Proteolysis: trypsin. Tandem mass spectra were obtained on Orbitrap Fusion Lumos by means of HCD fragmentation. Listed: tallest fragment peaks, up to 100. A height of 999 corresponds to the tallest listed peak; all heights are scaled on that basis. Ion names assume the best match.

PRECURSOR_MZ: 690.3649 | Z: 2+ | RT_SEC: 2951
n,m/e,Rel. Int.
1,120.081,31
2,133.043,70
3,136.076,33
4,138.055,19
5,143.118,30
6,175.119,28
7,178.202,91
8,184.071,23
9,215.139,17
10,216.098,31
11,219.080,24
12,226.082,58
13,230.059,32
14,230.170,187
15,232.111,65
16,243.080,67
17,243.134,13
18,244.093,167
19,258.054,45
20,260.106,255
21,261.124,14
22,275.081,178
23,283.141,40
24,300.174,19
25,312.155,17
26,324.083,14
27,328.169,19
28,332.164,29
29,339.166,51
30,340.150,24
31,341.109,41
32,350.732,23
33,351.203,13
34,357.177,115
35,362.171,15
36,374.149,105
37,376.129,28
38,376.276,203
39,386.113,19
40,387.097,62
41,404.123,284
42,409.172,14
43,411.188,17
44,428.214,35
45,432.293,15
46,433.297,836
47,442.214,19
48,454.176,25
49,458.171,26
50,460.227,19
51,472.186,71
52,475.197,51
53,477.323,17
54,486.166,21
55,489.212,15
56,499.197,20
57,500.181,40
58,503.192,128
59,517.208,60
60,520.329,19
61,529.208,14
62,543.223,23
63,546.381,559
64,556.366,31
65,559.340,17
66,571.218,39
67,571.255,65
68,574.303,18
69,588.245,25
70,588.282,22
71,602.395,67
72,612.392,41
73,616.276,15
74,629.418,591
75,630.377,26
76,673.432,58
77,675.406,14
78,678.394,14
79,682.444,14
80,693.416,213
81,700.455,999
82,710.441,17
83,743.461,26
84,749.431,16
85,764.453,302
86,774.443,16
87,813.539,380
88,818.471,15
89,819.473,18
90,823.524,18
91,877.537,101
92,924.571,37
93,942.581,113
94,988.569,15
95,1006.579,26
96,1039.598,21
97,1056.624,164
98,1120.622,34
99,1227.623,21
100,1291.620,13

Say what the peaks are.
376.276: y1 +K[TMT6plex], 433.297: y2 +G, 546.381: y3 +L, 693.416: y4 +M[Oxidation], 764.453: y5 +A, 877.537: y6 +L, 1006.579: y7 +E, 1120.622: y8 +N, 260.106: b2 +VC[Carbamidomethyl], 374.149: b3 +N, 503.192: b4 +E, 616.276: b5 +L, 629.418: y4-CH4SO, 675.406: y4-H2O, 700.455: y5-CH4SO, 813.539: y6-CH4SO, 942.581: y7-CH4SO, 988.569: y7-H2O, 1056.624: y8-CH4SO, 486.166: b4-NH3, 232.111: a2, 475.197: a4, 588.282: a5, 332.164: int(LAM[Oxidation]), 339.166: int(NEL-H2O), 357.177: int(NEL), 386.113: int(C[Carbamidomethyl]NE-H2O), 404.123: int(C[Carbamidomethyl]NE), 428.214: int(NELA), 517.208: int(C[Carbamidomethyl]NEL), 133.043: immonium C(cam), 230.170: intact tag

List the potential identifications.
VC[Carbamidomethyl]NELAM[Oxidation]LGK[TMT6plex] (firm)

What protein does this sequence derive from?
Vitamin D-binding protein (Gc, P21614), residues 28 to 37.

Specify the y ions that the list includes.
y1, y2, y3, y4, y5, y6, y7 and y8.

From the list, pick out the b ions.
b2, b3, b4 and b5.